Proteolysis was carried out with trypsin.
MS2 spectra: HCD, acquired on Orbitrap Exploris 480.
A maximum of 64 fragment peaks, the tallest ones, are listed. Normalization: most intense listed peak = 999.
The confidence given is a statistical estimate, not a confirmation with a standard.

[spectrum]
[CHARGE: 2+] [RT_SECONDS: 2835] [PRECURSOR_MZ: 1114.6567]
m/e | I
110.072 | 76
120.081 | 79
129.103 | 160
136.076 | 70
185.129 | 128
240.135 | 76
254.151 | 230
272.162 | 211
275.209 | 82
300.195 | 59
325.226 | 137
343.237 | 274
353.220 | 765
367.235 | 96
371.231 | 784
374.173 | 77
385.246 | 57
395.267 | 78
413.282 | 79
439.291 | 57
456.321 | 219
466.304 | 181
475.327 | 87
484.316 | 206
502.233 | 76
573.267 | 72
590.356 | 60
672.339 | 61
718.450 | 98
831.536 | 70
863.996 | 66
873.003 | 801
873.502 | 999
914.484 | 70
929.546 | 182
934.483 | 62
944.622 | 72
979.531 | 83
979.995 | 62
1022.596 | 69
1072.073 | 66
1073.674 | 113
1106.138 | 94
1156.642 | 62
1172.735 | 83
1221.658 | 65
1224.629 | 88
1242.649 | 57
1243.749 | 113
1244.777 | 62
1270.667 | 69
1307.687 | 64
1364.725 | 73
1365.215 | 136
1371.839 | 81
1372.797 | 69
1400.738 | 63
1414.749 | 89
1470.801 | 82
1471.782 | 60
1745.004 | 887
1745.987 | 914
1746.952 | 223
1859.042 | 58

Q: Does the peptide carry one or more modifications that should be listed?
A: No, nothing to report.

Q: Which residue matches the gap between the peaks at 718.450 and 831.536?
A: The distance between the peaks is 113.086, which fits the residue mass of leucine or isoleucine (L/I), 113.084.

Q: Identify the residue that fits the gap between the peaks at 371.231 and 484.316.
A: That is a gap of 113.085, so it matches leucine or isoleucine (L/I) (residue mass 113.084).

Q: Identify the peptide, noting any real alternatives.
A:
- LASVIPFEQAVELLKDSIKK | 0.99

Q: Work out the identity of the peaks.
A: 275.21 y2, 475.33 y4, 590.36 y5, 718.45 y6, 831.54 y7, 944.62 y8, 1073.67 y9, 1172.74 y10, 1371.84 y12, 1745.00 y15, 873.00 y15++, 929.55 y16++, 1022.60 y18++, 185.13 b2, 272.16 b3, 371.23 b4, 484.32 b5, 129.10 y1-H2O, 864.00 y15-H2O++, 254.15 b3-H2O, 353.22 b4-H2O, 466.30 b5-H2O, 343.24 a4, 456.32 a5, 1106.14 p-NH3++, 300.20 int(SVI), 374.17 int(PFE), 502.23 int(PFEQ), 573.27 int(PFEQA), 672.34 int(PFEQAV), 120.08 Imm-F, 873.50 y15++ M+1